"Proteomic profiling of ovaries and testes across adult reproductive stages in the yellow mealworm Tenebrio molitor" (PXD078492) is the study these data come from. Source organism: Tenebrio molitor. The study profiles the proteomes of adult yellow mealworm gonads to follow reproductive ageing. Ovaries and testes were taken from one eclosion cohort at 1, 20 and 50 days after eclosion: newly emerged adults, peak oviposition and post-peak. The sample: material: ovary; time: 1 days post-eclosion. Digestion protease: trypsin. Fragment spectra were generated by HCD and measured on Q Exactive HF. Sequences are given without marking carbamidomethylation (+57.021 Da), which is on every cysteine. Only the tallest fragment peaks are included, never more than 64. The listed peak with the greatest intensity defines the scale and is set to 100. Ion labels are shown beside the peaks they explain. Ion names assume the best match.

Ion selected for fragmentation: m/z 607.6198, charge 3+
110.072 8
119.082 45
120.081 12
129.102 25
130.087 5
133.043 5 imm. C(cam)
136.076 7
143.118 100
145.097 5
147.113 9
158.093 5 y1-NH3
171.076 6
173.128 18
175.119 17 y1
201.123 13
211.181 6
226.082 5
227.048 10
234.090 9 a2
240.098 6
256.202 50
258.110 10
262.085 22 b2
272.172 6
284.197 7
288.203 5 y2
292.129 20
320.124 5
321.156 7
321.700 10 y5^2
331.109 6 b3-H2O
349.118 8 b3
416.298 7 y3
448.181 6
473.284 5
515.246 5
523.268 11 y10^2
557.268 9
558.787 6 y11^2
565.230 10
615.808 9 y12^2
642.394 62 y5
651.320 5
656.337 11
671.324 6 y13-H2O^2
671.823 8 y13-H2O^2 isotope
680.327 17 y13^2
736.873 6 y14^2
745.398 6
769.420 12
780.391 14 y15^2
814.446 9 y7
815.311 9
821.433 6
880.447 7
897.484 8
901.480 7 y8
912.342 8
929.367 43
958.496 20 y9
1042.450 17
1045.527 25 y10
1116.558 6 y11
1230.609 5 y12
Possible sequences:
* TCSIENASGSGDPEKIR	firm
PTMs: only the fixed ones; Monoisotopic mass: 1819.8370 Da; Share of listed intensity explained: 36%; Cleavages seen: 13 of 16; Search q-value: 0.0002; Observed mass: 1819.838 Da